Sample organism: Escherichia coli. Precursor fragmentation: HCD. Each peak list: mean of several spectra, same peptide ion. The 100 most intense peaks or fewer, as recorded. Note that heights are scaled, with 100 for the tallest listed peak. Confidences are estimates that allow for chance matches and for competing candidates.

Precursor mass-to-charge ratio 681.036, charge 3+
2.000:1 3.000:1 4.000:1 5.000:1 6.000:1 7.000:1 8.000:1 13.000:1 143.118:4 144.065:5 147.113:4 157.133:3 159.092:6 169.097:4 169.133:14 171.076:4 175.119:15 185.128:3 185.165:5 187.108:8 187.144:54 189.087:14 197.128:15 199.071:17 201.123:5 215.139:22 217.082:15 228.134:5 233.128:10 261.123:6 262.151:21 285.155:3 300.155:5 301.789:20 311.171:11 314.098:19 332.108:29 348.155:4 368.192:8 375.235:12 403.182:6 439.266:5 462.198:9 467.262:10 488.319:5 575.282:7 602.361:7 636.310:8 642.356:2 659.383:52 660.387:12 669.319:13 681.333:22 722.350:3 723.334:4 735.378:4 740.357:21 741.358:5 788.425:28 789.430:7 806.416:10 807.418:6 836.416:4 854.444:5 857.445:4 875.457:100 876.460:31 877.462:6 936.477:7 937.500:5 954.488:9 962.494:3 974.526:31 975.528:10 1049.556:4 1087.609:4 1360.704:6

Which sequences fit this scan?
TLPVNGVSDALVSEGNLLSR
Confidence: 99%
Competing matches: n/a

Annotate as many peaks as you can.
157.13 internal AL-CO | 169.10 internal VS-H2O | 175.12 y1 | 185.13 internal AL | 187.11 internal VS | 187.14 a2 | 189.09 internal SE-CO | 197.13 b2-H2O | 199.07 internal SE-H2O | 201.12 internal LS | 215.14 b2 | 217.08 internal SE | 228.13 internal NL | 262.15 y2 | 285.16 internal GNL | 300.16 internal DAL | 311.17 internal PVN | 368.19 internal PVNG | 375.24 y3 | 467.26 internal PVNGV | 488.32 y4 | 602.36 y5 | 642.36 y6-NH3 | 659.38 y6 | 660.39 y6 iso1 | 788.43 y7 | 789.43 y7 iso1 | 857.45 y8-H2O | 875.46 y8 | 876.46 y8 iso1 | 877.46 y8 iso2 | 936.48 b10-H2O | 954.49 b10 | 974.53 y9 | 975.53 y9 iso1 | 1049.56 b11-H2O | 1087.61 y10 | 1360.70 y13